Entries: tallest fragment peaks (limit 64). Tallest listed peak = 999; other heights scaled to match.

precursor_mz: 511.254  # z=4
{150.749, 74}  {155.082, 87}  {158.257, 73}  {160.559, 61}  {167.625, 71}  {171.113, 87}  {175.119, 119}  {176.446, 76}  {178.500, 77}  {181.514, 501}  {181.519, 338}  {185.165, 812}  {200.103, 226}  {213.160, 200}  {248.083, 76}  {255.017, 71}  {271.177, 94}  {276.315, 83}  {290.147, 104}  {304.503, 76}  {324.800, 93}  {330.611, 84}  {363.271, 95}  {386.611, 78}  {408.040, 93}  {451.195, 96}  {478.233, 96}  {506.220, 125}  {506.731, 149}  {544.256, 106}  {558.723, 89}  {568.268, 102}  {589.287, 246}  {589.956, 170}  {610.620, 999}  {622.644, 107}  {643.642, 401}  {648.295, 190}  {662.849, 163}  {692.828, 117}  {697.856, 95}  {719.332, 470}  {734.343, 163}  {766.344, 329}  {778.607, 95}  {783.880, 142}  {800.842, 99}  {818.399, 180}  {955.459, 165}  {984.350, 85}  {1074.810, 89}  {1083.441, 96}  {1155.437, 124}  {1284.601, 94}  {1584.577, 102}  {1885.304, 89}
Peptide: IVGAAVM(+15.99)ADDKHVAAASEDR
Estimated confidence: 0.99
Alternative assignments: none found
Chemical formula: C84H140N26O31S; Theoretical neutral mass: 2040.9899 Da; Share of listed intensity explained: 53%; Source protein: Uncharacterized protein (CHLRE_17g728650v5, A0A2K3CQT7); Protein's organism: Chlamydomonas reinhardtii; Neutral mass: 2040.987 Da
Labelled peaks: AV internal 171.113, y_1 175.119, a_2 185.165, GAA internal 200.103, b_2 213.160, y_2 290.147, y_9²⁺ 478.233, y_4 506.220, y_15³⁺ 544.256, y_18³⁺ 610.620, y_19³⁺ 643.642, y_6 648.295, y_13²⁺ 692.828, b_14²⁺ 697.856, y_7 719.332, y_14-CH4SO²⁺ 734.343, y_14²⁺ 766.344, y_8 818.399, y_9 955.459

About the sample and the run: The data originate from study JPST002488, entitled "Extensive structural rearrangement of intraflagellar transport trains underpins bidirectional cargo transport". The analysed material came from Chlamydomonas reinhardtii. Sample details: strain: CC-4422 (dhc1b-3, mt+); genotype: dhc1b-3 temperature-sensitive dynein-2 heavy chain mutant; material: cilia; treatment: 34 °C for 10 hours, in situ DSSO cross-linking; medium: Tris-acetate-phosphate (TAP); extract: DSSO cross-linked peptides, size exclusion chromatography fraction; fraction: SEC C4. Digestion enzyme: trypsin. Instrument: Orbitrap Eclipse.